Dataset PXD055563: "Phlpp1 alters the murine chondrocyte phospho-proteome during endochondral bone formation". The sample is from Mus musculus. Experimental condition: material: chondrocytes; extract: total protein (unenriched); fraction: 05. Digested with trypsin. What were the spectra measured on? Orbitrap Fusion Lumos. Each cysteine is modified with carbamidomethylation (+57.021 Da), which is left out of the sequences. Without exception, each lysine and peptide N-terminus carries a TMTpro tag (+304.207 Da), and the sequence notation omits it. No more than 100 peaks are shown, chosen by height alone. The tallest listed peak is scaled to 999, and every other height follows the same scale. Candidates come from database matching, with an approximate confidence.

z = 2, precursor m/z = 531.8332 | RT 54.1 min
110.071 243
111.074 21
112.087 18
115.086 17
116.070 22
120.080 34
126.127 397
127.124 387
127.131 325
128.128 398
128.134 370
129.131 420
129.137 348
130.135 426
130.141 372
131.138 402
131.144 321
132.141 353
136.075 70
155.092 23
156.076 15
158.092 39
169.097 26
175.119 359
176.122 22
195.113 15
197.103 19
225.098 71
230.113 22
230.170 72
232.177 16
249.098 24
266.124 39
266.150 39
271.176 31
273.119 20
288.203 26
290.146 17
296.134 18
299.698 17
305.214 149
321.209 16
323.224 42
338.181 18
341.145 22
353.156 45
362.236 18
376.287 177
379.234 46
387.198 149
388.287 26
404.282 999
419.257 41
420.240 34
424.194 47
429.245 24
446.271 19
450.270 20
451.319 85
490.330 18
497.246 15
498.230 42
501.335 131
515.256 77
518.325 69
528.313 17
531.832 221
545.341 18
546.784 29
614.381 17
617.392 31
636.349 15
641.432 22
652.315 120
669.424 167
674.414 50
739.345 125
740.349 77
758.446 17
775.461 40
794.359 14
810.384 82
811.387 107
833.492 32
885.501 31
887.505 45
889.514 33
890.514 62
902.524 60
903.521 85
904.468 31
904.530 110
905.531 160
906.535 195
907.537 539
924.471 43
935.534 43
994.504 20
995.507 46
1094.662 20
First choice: GGVVGTLR (highly likely)
Modified residues: only the fixed ones
Calculated monoisotopic mass: 1061.6518 Da
Explained intensity: 52%
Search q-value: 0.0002
Protein: Protein HGH1 homolog (Hgh1, Q8C3I8)
Taxon: Mus musculus
Order taken from the database: none
Marked peaks: y1 at 175.119, y2 at 288.203, y4 at 446.271, y5 at 545.341, b1 at 362.236, b2 at 419.257, b3 at 518.325, b4 at 617.392, b5 at 674.414, b6 at 775.461, y1-NH3 at 158.092, y2-NH3 at 271.176, y4-NH3 at 429.245, y5-NH3 at 528.313, a3 at 490.330, prec++ at 531.832, imm(R-NH3) at 112.087, tag ion at 305.214, reporter ion at 126.127, reporter ion at 127.124, reporter ion at 127.131, reporter ion at 128.128, reporter ion at 128.134, reporter ion at 129.131, reporter ion at 129.137, reporter ion at 130.135, reporter ion at 130.141, reporter ion at 131.138, reporter ion at 131.144, reporter ion at 132.141, y1 iso1 at 176.122
Probably mixed in: VPPALASHQPDR [z=3] - y2 at 290.146, y3 at 387.198, b2 at 501.335, y4 at 515.256, y5 at 652.315, b4 at 669.424, y6 at 739.345, y7 at 810.384, y9 at 994.504